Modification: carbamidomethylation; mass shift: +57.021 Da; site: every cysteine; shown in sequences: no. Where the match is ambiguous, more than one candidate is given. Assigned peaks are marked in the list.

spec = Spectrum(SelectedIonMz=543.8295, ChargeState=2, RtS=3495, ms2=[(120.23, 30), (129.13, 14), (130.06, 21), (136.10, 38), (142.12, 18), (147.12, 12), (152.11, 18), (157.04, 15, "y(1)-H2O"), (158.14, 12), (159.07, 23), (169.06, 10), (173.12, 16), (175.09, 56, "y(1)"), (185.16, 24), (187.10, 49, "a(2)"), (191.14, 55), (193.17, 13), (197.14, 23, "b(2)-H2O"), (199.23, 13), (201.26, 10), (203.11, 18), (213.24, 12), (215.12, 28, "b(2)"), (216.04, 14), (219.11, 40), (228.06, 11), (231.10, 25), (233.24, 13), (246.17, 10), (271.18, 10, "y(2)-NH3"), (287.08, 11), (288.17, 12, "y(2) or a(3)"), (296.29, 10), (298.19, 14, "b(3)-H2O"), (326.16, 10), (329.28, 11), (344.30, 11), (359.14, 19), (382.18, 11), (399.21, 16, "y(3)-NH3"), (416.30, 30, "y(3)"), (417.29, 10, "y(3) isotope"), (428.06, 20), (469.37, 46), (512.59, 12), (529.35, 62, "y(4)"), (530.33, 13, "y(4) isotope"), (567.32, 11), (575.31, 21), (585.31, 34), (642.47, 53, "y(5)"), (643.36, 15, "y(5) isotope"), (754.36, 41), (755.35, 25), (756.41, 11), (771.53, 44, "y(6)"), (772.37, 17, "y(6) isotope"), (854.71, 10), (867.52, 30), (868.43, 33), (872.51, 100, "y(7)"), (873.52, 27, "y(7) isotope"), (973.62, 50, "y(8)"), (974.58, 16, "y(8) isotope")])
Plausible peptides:
- ITTEIIQLR [99%]
Modified residues: none
Calculated monoisotopic mass: 1085.6445 Da
Error: -0.0 ppm
Matched intensity: 44%
Bonds covered: 7 of 8
Protein match: Modulator of DNA gyrase (MSMEG_4464, A0R0P9)
Residues: 42-50
Measured neutral mass: 1085.644 Da
Order taken from the database: Q7-L8

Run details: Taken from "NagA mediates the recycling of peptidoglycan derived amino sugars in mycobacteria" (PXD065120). Organism: Mycolicibacterium smegmatis. Sample details: material: whole cells; medium: Middlebrook 7H9; time: mid-exponential phase (OD600 0.8); genotype: nagA deletion mutant. Proteins were subjected to digestion with trypsin. Mass spectrometer used: Orbitrap Fusion. The fragment scans are low resolution (about ±0.5 m/z).